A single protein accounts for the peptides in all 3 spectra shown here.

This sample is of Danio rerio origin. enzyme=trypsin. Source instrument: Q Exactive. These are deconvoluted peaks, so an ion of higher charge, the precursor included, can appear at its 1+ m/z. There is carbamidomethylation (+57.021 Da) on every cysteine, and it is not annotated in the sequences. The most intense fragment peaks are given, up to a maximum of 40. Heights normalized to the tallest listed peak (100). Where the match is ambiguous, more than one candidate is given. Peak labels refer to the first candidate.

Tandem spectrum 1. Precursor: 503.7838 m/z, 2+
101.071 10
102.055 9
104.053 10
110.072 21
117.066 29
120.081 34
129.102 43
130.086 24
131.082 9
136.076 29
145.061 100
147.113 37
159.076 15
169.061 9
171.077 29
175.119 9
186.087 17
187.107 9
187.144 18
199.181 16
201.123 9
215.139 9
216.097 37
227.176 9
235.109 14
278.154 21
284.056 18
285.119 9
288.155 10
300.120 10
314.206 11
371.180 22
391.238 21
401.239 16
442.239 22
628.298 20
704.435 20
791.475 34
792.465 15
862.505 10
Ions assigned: 147.113 y1 | 278.154 y2 | 391.238 y3 | 704.435 y6 | 791.475 y7 | 862.505 y8 | 145.061 b2 | 216.097 b3 | 129.102 y1-H2O | 130.086 y1-NH3 | 285.119 b4-H2O | 117.066 a2 | 131.082 AS-CO internal | 159.076 AS internal | 199.181 II-CO internal | 201.123 SI internal | 227.176 II internal | 288.155 SSI internal | 314.206 SII internal | 401.239 SSII internal | 104.053 Imm-M
Ranking: {"SGASSIIIMK": "very high"}

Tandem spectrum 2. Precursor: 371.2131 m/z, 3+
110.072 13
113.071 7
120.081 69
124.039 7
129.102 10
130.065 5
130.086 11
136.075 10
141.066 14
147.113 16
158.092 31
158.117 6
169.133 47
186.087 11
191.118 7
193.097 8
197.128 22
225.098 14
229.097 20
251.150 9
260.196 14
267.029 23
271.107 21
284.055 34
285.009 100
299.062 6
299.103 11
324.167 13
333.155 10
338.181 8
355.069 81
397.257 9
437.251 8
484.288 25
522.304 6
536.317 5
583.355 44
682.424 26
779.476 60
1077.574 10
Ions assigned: 147.113 y1 | 260.196 y2 | 397.257 y3 | 484.288 y4 | 583.355 y5 | 682.424 y6 | 779.476 y7 | 186.087 b2 | 333.155 b3 | 129.102 y1-H2O | 130.086 y1-NH3 | 158.092 a2 | 324.167 VSH internal | 338.181 SHL internal | 437.251 VSHL internal | 110.072 Imm-H | 120.081 Imm-F
Ranking: {"NAFPVVSHLK": "very high"}

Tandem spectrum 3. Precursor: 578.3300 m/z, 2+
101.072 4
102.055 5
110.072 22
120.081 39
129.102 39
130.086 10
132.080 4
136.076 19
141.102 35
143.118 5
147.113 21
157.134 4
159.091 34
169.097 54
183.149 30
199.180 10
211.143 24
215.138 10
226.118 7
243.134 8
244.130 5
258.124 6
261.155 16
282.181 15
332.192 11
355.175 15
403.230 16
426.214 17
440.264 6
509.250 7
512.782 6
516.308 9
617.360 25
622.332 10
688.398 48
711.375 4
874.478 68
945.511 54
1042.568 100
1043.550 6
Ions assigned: 147.113 y1 | 261.155 y2 | 332.192 y3 | 403.230 y4 | 516.308 y5 | 617.360 y6 | 688.398 y7 | 874.478 y8 | 945.511 y9 | 1042.568 y10 | 211.143 b2 | 282.181 b3 | 129.102 y1-H2O | 130.086 y1-NH3 | 244.130 y2-NH3 | 512.782 y10-H2O^2 | 622.332 b6-H2O | 183.149 a2 | 141.102 PA-CO internal | 169.097 PA internal | 215.138 TI internal | 258.124 AW internal | 355.175 PAW internal | 426.214 PAWA internal | 159.091 Imm-W
Ranking: {"IPAWATIAANK": "very high"}

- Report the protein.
  Heterochromatin protein 1-binding protein 3 (hp1bp3, A0A8M1NV21).

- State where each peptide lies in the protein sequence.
  IPAWATIAANK (117-127), SGASSIIIMK (154-163), NAFPVVSHLK (343-352).

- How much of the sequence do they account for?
  Residue count: 31 covered of 549 total (6%).